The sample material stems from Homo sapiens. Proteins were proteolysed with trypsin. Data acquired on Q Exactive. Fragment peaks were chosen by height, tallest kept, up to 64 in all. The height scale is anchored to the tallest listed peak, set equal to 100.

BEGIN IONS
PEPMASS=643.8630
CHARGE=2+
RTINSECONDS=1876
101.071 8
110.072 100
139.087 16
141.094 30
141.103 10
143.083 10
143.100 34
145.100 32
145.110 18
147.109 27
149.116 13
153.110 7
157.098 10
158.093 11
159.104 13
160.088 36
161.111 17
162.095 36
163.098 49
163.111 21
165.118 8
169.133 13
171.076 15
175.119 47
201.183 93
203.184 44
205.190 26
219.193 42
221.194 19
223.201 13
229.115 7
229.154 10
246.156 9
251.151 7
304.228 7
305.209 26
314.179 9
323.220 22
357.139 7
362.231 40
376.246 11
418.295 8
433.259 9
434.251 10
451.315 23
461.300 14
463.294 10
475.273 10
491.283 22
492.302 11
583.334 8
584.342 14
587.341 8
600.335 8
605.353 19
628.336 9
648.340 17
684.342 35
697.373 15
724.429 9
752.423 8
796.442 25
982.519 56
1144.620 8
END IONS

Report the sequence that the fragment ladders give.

The neutral mass calculated from the precursor m/z 643.8630 and charge 2+ is 1285.711 Da.

From the C-terminus, the y series, with water plus one proton (19.018) as its origin:
y1 175.119: +156.101 = R
y2 246.156: +71.037 = A
y? 583.334: +337.178 = unidentified residues
y? 697.373: +114.039 = N
y? 796.442: +99.069 = V
Last y ion to whole peptide (MH+): 490.28 = W with the terminal +304.21

From these steps alone: [iTRAQ8plex]-WVN[gap 337.178]AR.

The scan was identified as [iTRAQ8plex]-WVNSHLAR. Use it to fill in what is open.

SHL accounts for the 337.178 gap (calc. 337.175).
The whole peptide comes to 1285.720 Da, against 1285.711 measured.

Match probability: 0.99
Peak identities: y1 175.119, y2 246.156, y5 583.334, y6 697.373, y7 796.442, y1-17 158.093, a1 463.294, imm. H 110.072